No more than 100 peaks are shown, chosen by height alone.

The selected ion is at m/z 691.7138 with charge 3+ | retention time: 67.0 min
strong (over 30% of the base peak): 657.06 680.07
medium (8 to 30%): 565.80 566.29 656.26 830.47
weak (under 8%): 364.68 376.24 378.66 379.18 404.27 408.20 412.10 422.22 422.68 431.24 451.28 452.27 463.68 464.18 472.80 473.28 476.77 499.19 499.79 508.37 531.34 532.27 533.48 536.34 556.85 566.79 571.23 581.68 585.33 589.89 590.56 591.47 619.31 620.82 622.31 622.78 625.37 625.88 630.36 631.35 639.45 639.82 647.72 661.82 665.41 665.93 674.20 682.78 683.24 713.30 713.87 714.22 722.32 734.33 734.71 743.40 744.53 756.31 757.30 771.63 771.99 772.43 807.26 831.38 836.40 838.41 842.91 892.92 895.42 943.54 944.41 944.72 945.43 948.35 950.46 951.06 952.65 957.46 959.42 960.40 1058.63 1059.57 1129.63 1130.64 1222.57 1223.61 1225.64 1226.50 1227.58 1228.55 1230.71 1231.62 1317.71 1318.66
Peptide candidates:
#1 [TMTpro]-VQSHSTADLSLVQLDR: 99%
Mods: a TMTpro tag on the N-terminus
Chemical formula: C82[13C]7H150N24[15N]2O30
Calculated monoisotopic mass: 2072.1187 Da
Mass error: +0.4 ppm
Share of listed intensity explained: 38%
Bond coverage: 11 of 15
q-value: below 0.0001
Protein match: Hydrolase (KY5_0428, A0A291Q1T0)
Precursor neutral mass: 2072.120 Da
Peak assignments: 404.27: b1, 531.34: y4, 566.29: b8 2+, 619.31: b3, 622.31: b9 2+, 630.36: y5, 657.06: b10-H2O 2+, 665.93: b10 2+, 743.40: y6, 830.47: y7, 831.38: y7 iso1, 943.54: y8, 1058.63: y9, 1129.63: y10, 1230.71: y11, 1317.71: y12

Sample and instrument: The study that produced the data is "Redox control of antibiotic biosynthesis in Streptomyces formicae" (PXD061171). The analysed material came from Streptomyces formicae. Experimental condition: material: whole-cell biomass; medium: SFM agar; time: 5 days growth. The proteins had been digested by trypsin. Fragmentation was carried out by CID, with Orbitrap Eclipse as the instrument. MS2 resolution: low (0.5 m/z tolerance).